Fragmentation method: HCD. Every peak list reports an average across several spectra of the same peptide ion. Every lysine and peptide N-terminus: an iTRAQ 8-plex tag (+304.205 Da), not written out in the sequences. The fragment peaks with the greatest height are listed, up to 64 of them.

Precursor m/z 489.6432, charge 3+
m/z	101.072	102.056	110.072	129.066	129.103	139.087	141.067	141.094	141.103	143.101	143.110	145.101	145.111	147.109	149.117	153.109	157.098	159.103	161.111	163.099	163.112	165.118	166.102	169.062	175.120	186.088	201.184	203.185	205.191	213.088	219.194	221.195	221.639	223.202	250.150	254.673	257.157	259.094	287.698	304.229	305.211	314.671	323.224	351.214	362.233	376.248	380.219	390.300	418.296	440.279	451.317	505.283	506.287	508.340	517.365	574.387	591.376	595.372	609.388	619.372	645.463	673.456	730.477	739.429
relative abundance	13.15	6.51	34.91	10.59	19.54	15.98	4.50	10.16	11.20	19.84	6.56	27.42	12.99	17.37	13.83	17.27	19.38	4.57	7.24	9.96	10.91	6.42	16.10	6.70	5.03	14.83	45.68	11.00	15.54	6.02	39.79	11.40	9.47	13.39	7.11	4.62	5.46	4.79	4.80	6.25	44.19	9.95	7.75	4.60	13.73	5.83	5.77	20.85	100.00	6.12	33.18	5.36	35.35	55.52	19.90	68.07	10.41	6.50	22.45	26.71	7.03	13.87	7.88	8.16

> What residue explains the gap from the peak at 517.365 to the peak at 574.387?
They sit 57.022 apart, and that matches glycine (G) (residue mass 57.021).

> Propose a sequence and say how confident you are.
IVGVGQTGK (near certain, 99%)

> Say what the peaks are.
b1 at 418.296; b3 at 574.387; y2 at 508.340; whole tag at 305.211; y1 at 451.317; y3 at 609.388; a1 at 390.300; b2 at 517.365; b4 at 673.456; immonium Q at 101.072; y3-H2O at 591.376; b5 at 730.477; a4 at 645.463; y2²⁺ at 254.673